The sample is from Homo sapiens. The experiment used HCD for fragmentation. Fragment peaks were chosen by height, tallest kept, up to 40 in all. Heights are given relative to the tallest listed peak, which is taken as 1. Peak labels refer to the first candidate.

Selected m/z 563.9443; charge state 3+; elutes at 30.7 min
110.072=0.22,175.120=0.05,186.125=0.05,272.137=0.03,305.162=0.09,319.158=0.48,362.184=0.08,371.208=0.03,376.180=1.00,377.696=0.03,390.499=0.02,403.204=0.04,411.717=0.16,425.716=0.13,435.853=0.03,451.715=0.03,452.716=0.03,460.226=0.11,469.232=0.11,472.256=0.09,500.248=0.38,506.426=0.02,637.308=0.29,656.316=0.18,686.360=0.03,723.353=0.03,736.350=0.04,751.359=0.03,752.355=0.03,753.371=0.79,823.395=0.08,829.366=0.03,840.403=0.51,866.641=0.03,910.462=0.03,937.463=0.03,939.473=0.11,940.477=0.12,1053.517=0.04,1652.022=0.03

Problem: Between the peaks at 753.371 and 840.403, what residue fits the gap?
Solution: The peaks are 87.032 apart, matching serine (S) with residue mass 87.032.

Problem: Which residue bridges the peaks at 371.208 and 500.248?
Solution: gap=129.040; residue=glutamate (E); residue mass=129.043

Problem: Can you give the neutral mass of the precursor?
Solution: Computed: 1688.811 Da. Method: (m/z − 1.00728) × 3.

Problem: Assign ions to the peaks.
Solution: 175.120 y1+ +R, 656.316 y5+, 753.371 y6+ +P, 840.403 y7+ +S, 939.473 y8+ +V, 1053.517 y9+ +N, 272.137 b2+ +RD, 371.208 b3+ +V, 500.248 b4+ +E, 637.308 b5+ +H, 319.158 b5++, 751.359 b6+ +N, 376.180 b6++, 425.716 b7++ +V, 937.463 b8+ +S, 469.232 b8++, 305.162 y2-NH3+, 736.350 y6-NH3+, 460.226 b8-H2O++, 472.256 a4+, 723.353 a6+, 110.072 imm H, 940.477 y8+ 13C

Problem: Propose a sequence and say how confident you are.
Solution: RDVEHNVSPGYNFR
Confidence: 0.99

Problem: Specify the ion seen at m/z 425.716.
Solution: m/z 425.716 is assigned as b7++, that is, the first 7 residues (RDVEHNV), charge 2+.